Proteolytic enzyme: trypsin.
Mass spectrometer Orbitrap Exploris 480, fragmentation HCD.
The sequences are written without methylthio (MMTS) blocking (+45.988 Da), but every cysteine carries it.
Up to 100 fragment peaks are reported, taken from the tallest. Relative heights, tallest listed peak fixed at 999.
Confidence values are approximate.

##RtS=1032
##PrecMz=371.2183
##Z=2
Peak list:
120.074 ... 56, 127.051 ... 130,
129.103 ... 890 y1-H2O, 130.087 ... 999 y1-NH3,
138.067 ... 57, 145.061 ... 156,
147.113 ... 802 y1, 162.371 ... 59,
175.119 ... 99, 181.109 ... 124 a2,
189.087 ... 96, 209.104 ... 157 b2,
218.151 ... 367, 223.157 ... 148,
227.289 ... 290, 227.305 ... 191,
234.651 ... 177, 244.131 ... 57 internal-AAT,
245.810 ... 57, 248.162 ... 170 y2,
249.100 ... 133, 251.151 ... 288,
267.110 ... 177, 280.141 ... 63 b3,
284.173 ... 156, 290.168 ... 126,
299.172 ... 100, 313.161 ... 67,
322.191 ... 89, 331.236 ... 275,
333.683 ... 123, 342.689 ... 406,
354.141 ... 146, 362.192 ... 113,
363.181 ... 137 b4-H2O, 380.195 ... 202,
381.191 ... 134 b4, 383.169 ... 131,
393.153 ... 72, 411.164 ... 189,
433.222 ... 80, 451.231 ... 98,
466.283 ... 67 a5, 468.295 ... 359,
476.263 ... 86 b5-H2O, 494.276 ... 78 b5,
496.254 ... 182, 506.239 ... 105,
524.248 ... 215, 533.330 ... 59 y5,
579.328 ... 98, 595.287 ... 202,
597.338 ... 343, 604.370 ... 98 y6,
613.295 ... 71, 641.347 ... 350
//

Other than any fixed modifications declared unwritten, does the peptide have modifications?
No modifications to list.

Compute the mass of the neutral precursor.
Neutral mass = 2 × (m/z − 1.00728) = 740.422 Da.

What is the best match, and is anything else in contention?
HAATLTK (confidence 0.90)

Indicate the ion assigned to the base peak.
Peak m/z 130.087 -> y1-NH3: the last residue (K), charge 1+ after loss of ammonia.

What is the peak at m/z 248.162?
m/z: 248.162 | Ion: y2 | Description: the last 2 residues (TK), charge 1+